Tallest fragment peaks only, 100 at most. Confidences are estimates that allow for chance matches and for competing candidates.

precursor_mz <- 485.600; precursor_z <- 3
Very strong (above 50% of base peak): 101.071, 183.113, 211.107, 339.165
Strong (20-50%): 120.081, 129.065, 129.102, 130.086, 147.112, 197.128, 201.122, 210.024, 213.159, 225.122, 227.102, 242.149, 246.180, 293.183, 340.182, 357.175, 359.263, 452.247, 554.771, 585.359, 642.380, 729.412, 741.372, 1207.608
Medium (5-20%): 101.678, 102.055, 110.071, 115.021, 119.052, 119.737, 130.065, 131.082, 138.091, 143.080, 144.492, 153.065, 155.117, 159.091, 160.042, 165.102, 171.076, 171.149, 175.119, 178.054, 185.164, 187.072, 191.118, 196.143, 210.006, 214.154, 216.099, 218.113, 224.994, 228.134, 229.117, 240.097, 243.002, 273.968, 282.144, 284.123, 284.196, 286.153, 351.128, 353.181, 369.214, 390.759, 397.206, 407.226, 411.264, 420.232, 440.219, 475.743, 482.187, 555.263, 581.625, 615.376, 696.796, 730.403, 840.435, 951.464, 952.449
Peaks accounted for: 147.112 -> y1; 246.180 -> y2; 359.263 -> y3; 585.359 -> y5; 293.183 -> y5++; 642.380 -> y6; 729.412 -> y7; 229.117 -> b2; 357.175 -> b3; 129.102 -> y1-H2O; 130.086 -> y1-NH3; 840.435 -> y8-NH3; 420.232 -> y8-H2O++; 211.107 -> b2-H2O; 339.165 -> b3-H2O; 452.247 -> b4-H2O; 102.055 -> a1; 201.122 -> a2; 284.123 -> internal GPE; 397.206 -> internal GPEL; 101.071 -> immonium Q
Top hit: EVQLQQSGPELVK
Probability: 99%
Chemical formula: C63H107N17O22
Monoisotopic mass: 1453.7777 Da
Intensity explained: 43%
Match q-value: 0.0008
Neutral mass: 1453.778 Da
Order not shown by the fragments: E1-V2, L4-Q6, P9-E10

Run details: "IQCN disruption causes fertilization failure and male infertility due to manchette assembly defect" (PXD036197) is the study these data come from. Origin (species): Mus musculus. Recorded for this sample: strain: C57BL/6J; material: testis; time: 8 weeks of age; extract: calmodulin immunoprecipitation eluate. Digestion enzyme: trypsin. These spectra were measured on Q Exactive HF. Where isotope peaks gave a fragment's charge, it was converted to its singly charged m/z.